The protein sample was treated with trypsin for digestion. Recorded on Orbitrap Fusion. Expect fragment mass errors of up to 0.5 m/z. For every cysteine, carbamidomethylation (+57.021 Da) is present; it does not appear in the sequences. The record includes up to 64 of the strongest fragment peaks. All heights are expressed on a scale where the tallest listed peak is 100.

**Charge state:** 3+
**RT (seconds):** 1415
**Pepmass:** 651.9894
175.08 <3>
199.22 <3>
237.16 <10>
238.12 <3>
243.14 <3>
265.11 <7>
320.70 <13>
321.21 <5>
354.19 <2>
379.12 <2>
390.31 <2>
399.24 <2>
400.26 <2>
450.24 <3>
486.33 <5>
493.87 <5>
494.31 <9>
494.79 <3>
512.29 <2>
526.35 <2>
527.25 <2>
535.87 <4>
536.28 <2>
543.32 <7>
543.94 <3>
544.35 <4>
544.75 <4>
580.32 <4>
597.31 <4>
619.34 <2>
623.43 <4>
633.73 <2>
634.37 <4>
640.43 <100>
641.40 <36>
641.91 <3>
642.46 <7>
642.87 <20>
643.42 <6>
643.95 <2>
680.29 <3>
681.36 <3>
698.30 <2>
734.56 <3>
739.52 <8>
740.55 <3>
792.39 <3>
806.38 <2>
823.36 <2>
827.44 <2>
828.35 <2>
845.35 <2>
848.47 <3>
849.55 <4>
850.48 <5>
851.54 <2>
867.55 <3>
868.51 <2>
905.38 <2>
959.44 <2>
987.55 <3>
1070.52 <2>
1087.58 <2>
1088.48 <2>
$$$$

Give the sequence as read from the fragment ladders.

From precursor m/z 651.9894 and charge 3+, the neutral mass comes to 1952.946 Da.

y series | from C-terminus | start H2O + H+ (19.018):
y1 175.08: +156.06 = R
y? 486.33: +311.25 = a gap that this step does not resolve
y? 543.32: +56.99 = G
y? 640.43: +97.11 = P
y? 739.52: +99.09 = V
y? 867.55: +128.03 = K/Q
From the final y ion to the whole peptide (MH+): 1086.40 = a gap that this step does not resolve

The b ions, taken from the N-terminus, build up from a proton (1.007):
b2 265.11: +264.10 = perhaps T + Y (order unknown)
b3 379.12: +114.01 = N
b4 450.24: +71.12 = A
b5 597.31: +147.07 = tentatively F, or M(+15.99)
b6 698.30: +100.99 = T
b7 845.35: +147.05 = F
b8 959.44: +114.09 = N
b9 1087.58: +128.14 = K/Q

Putting the steps together: (264.10 Da)NA(147.07 Da)TFN(K/Q)(K/Q)VPG(311.25 Da)R. This is not a full sequence.

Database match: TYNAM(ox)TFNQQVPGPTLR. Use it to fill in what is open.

TY accounts for the 264.10 gap (calc. 264.111).
M(ox) accounts for the 147.07 gap (calc. 147.035).
PTL accounts for the 311.25 gap (calc. 311.185).
The whole peptide comes to 1952.941 Da, against 1952.946 measured.

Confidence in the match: near certain, 99%
Fragment matches:
ion	m/z
y1	175.08
y4	486.33
y5	543.32
y6	640.43
y6++	320.70
y7	739.52
y8	867.55
b2	265.11
b3	379.12
b4	450.24
b5	597.31
b6	698.30
b7	845.35
b8	959.44
b9	1087.58
y5-NH3	526.35
y6-NH3	623.43
y8-H2O	849.55
y8-NH3	850.48
b6-H2O	680.29
a2	237.16
y6 M+1	641.40
y7 M+1	740.55
y8-NH3 M+1	851.54
y8 M+1	868.51
b9 M+1	1088.48